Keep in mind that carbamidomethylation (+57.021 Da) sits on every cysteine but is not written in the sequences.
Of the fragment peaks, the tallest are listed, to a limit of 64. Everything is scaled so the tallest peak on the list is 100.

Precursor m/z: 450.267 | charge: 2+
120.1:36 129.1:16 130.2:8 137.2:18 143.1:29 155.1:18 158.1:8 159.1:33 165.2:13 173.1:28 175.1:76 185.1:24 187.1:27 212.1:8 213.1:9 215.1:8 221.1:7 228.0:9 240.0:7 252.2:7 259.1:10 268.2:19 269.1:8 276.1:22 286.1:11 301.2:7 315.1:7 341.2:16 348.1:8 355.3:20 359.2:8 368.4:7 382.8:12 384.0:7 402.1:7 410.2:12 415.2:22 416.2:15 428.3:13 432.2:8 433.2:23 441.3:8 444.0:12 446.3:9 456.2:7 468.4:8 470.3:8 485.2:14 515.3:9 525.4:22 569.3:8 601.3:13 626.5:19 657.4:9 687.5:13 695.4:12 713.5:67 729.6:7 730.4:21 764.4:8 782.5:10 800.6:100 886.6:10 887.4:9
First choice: VSSTGLSLK(+8), probability 0.99
Molecular formula: C32[13C]6H70N8[15N]2O14 | Matched intensity: 35% | Cleavages seen: 8 of 8 | Source protein: Alpha-internexin (INA, Q16352) | Location: 439-447 | Taxon: Homo sapiens | Observed mass: 898.519 Da | Residues whose order the peaks leave open: none
Identified fragments: y8+ (800.6), y7+ (713.5), a2+ (159.1), b2+ (187.1), y5+ (525.4), y3+ (355.3), y6+ (626.5), y2+ (268.2), y1-H2O+ (137.2), y1+ (155.1), p-H2O++ (441.3), b5+ (432.2), y4+ (468.4)

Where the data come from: The sample derives from Homo sapiens. The sample: strain: HEK293 Flp-In T-REx; material: whole cell lysate; medium: SILAC DMEM high glucose with 10% dialyzed FBS; time: 72 h after siRNA transfection; silac mix: TRABD siRNA versus non-targeting siRNA. Protease: trypsin. The peptide ions were fragmented by HCD; the mass spectrometer was Orbitrap Ascend. The fragment scans are low resolution (about ±0.5 m/z).